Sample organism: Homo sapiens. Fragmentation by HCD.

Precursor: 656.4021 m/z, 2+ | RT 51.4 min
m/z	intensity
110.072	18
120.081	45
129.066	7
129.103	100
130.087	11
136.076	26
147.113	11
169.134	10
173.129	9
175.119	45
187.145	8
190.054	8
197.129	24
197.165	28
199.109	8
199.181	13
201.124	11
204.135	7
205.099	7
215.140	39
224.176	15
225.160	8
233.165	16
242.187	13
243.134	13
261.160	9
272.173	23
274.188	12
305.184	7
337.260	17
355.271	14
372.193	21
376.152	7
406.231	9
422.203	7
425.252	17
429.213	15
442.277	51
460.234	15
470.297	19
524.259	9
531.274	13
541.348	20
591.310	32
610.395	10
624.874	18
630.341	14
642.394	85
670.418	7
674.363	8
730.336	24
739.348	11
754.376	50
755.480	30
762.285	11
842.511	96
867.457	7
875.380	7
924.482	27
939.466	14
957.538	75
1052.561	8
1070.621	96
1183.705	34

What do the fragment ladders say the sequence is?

The neutral mass calculated from the precursor m/z 656.4021 and charge 2+ is 1310.790 Da.

y series (read from the C-terminus; start 19.018, water plus a proton):
y1 175.119: +156.101 = R
y(n) 442.277: +267.158 = a gap of unknown composition
y(n) 541.348: +99.071 = V
y(n) 642.394: +101.046 = T
y(n) 755.480: +113.086 = L/I
y(n) 842.511: +87.031 = S
y(n) 957.538: +115.027 = D
y(n) 1070.621: +113.083 = L/I
y(n) 1183.705: +113.084 = L/I
The last y ion falls 128.09 short of MH+, which corresponds to K

The b ions, taken from the N-terminus, build up from a proton (1.007):
b2 242.187: +241.180 = maybe K + L/I; order not shown
b3 355.271: +113.084 = L/I
b4 470.297: +115.026 = D
b6 670.418: +200.121 = maybe L/I + S, or T + V; order not shown

These singly charged ions give only part of the sequence: KLLDSLTV<267.158>R. Read L as L or I.

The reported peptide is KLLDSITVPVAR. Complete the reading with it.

Gap 267.158 -> PVA (267.158)
Whole peptide: calculated 1310.792 Da, measured 1310.790.

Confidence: 99%
Peak assignments: 169.134 = internal VP-CO, 173.129 = internal SI-CO, 175.119 = y1, 187.145 = internal IT-CO, 197.129 = internal VP, 201.124 = internal SI, 215.140 = internal IT, 224.176 = b2-H2O, 225.160 = b2-NH3, 242.187 = b2, 337.260 = b3-H2O, 355.271 = b3, 425.252 = y4-NH3, 442.277 = y4, 470.297 = b4, 541.348 = y5, 642.394 = y6, 670.418 = b6, 755.480 = y7, 842.511 = y8, 957.538 = y9, 1070.621 = y10, 1183.705 = y11